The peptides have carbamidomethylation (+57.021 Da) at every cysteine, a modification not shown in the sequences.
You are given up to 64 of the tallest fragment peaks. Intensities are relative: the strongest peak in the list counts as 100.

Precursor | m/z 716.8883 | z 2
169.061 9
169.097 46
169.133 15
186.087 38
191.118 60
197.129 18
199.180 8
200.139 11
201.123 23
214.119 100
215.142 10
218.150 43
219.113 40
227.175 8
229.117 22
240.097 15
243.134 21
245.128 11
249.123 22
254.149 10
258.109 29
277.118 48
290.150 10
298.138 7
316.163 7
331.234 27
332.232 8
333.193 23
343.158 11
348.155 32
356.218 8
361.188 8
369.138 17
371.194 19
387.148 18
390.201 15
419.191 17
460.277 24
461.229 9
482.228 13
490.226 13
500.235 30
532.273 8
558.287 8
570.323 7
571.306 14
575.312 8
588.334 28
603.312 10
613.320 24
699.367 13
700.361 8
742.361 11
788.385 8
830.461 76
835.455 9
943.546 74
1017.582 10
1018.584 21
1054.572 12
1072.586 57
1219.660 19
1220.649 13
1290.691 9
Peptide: AAAFELLEQEIAK, probability 99%
Mods: none
Elemental formula: C65H105N15O21
Mass error: +0.8 ppm
Bond coverage: 9 of 12
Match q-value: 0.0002
Protein: Glutathione s-transferase protein (gstN, Q1LK62)
Protein positions: 131-143
Organism: Cupriavidus metallidurans
Precursor neutral mass: 1431.762 Da
Order not shown by the fragments: L7-E8, A12-K13
Fragment matches: 218.150 y2 | 331.234 y3 | 460.277 y4 | 588.334 y5 | 830.461 y7 | 943.546 y8 | 1072.586 y9 | 1219.660 y10 | 1290.691 y11 | 214.119 b3 | 361.188 b4 | 490.226 b5 | 603.312 b6 | 200.139 y2-H2O | 201.123 y2-NH3 | 570.323 y5-H2O | 571.306 y5-NH3 | 699.367 y6-H2O | 1054.572 y9-H2O | 333.193 a4 | 191.118 AF-CO internal | 199.180 LL-CO internal | 219.113 AF internal | 227.175 LL internal | 240.097 EQ-H2O internal | 243.134 EL internal | 249.123 FE-CO internal | 258.109 EQ internal | 277.118 FE internal | 290.150 AAF internal | 348.155 AFE internal | 356.218 ELL internal | 369.138 EQE-H2O internal | 371.194 LEQ internal | 387.148 EQE internal | 390.201 FEL internal | 419.191 AAFE internal | 500.235 LEQE internal

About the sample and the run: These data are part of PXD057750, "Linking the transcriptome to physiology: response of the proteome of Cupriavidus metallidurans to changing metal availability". In terms of species, the sample is from Cupriavidus metallidurans CH34. Experimental condition: medium: Tris-buffered mineral salt medium with sodium gluconate. The protease used was trypsin. MS instrument: Orbitrap Exploris 480 | fragmentation: HCD.